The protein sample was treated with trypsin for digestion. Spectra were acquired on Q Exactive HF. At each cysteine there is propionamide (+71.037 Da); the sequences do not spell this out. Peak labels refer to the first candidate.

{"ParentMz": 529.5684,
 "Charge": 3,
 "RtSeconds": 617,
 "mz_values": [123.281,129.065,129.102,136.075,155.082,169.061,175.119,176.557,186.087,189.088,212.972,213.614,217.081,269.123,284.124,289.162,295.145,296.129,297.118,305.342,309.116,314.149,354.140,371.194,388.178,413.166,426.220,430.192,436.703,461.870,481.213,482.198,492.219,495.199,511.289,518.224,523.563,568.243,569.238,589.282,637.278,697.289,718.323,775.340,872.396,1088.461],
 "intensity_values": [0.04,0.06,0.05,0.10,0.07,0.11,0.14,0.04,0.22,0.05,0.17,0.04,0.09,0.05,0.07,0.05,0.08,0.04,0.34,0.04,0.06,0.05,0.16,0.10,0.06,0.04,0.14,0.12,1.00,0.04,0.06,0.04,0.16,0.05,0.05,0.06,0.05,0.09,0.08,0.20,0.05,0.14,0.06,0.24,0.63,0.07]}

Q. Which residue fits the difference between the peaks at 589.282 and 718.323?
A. Peak-to-peak difference 129.041; matches glutamate (E), residue mass 129.043.

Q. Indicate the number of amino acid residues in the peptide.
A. Residue count: 14.

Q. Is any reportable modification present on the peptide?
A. Modifications to report: none.

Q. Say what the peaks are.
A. y1 +R at 175.119, y2 +N at 289.162, y3 +H at 426.220, y3++ at 213.614, y4 +Y at 589.282, y4++ at 295.145, y5 +E at 718.323, y6 +G at 775.340, y6++ at 388.178, y7 +P at 872.396, y7++ at 436.703, y9 +SE at 1088.461, y11++ +GQ at 637.278, b2 +QG at 186.087, b3 +Q at 314.149, y8-H2O++ at 492.219, b2-NH3 at 169.061, b3-NH3 at 297.118, b4-NH3 at 354.140, b5-H2O at 481.213, b5-NH3 at 482.198, b6-H2O at 568.243, b6-NH3 at 569.238, b7-H2O at 697.289, prec-H2O+++ at 523.563, internal PG at 155.082, internal SE-CO at 189.088, internal SE at 217.081, internal EPG at 284.124, internal EPGE at 413.166, Y immonium at 136.075

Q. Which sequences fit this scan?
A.
#1 QGQGQSEPGEYHNR: near certain, 99%

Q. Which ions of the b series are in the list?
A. b2 and b3.

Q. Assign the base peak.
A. m/z 436.703, ion y7++, the last 7 residues (PGEYHNR), charge 2+.

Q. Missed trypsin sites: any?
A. No.